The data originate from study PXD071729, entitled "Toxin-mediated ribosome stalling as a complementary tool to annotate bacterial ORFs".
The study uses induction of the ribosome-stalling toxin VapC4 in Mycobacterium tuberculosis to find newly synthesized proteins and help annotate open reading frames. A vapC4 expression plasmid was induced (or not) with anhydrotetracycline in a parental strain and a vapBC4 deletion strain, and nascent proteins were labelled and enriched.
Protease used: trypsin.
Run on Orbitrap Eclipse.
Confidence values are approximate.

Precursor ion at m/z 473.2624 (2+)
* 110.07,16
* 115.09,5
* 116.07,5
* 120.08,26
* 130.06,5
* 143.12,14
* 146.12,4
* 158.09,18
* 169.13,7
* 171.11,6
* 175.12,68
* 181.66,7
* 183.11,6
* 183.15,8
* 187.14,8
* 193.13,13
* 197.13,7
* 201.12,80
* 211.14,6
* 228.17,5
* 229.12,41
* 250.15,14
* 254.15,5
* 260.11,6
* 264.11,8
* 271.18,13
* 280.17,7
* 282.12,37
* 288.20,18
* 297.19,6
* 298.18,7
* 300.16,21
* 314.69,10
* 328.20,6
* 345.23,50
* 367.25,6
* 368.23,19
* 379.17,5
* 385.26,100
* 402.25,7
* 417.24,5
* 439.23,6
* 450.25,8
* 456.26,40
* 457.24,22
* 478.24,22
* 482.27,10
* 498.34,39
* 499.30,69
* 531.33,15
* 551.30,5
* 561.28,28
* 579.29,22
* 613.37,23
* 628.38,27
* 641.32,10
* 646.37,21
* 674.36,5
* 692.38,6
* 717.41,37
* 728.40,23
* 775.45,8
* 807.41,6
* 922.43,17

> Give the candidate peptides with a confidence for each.
DLAFPGGIR
Probability: 0.99

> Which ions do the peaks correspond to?
120.08 (imm(F)), 143.12 (internal GI-CO), 158.09 (y1-NH3), 171.11 (internal GI), 175.12 (y1), 201.12 (a2), 229.12 (b2), 250.15 (y5^2), 271.18 (y2-NH3), 288.20 (y2), 300.16 (b3), 328.20 (y3-NH3), 345.23 (y3), 402.25 (y4), 482.27 (y5-NH3), 499.30 (y5), 646.37 (y6), 717.41 (y7)
Probable co-eluting peptide: SGHPVTLDDLPLR, 3+, precursor 473.93. Ions: 282.12 (b3), 379.17 (b4), 385.26 (y3), 478.24 (b5), 498.34 (y4), 579.29 (b6), 613.37 (y5), 692.38 (b7), 728.40 (y6), 807.41 (b8), 922.43 (b9)